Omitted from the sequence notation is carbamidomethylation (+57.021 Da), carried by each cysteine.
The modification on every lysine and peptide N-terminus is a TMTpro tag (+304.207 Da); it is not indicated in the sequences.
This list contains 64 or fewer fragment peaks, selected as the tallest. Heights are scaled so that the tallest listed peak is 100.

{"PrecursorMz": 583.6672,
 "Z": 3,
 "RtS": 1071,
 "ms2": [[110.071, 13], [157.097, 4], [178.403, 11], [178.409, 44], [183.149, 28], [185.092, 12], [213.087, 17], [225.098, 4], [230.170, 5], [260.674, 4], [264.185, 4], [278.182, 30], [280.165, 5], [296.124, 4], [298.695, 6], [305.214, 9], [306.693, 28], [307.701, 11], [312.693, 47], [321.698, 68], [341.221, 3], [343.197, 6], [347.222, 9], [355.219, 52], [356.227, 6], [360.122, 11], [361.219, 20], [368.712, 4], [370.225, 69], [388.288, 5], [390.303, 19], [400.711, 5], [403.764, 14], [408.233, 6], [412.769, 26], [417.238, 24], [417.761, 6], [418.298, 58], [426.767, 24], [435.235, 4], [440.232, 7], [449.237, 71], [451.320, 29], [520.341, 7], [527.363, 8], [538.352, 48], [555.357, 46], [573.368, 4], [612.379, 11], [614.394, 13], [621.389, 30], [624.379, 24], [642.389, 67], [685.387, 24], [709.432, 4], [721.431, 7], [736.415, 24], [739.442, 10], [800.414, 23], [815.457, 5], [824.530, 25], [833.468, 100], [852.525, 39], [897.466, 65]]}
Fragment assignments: y(1) +K (451.32), y(2) +S (538.35), y(3) +M(+15.99) (685.39), y(3)^2+ (343.20), y(4) +D (800.41), y(4)^2+ (400.71), y(5) +P (897.47), y(5)^2+ (449.24), b(1) +I (418.30), b(2) +H (555.36), b(2)^2+ (278.18), b(3) +S (642.39), b(3)^2+ (321.70), b(4) +P (739.44), b(4)^2+ (370.23), b(5) +I (852.53), b(5)^2+ (426.77), y(2)-H2O (520.34), y(2)-H2O^2+ (260.67), y(3)-CH4SO (621.39), y(4)-CH4SO (736.42), y(4)-CH4SO^2+ (368.71), y(5)-CH4SO (833.47), y(5)-CH4SO^2+ (417.24), y(5)-H2O^2+ (440.23), b(3)-H2O (624.38), b(3)-H2O^2+ (312.69), b(4)-H2O (721.43), b(4)-H2O^2+ (361.22), b(5)-H2O^2+ (417.76), a(1) (390.30), a(2) (527.36), a(3) (614.39), a(5) (824.53), internal-SP-CO (157.10), internal-SP (185.09), internal-PD (213.09), internal-HS (225.10), internal-PDM(+15.99) (360.12), internal-HSPI (435.24), immonium H (110.07), cleaved tag (305.21)
Proposed sequence: IHSPIPDM(+15.99)SK 0.99
Modified residues: oxidation on M8 | Calculated monoisotopic mass: 1747.9788 Da | Mass error: +0.6 ppm | Share of listed intensity explained: 79% | Protein: Zinc finger CCHC domain-containing protein 8 (ZCCHC8, Q6NZY4) | Location: 656-665 | Protein's organism: Homo sapiens | Observed mass: 1747.980 Da | Residues the ladder does not order: none

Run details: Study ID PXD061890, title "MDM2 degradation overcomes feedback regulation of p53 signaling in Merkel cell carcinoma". Sample organism: Homo sapiens. Proteins were proteolysed with trypsin. Mass spectrometer Orbitrap Fusion Lumos, fragmentation HCD.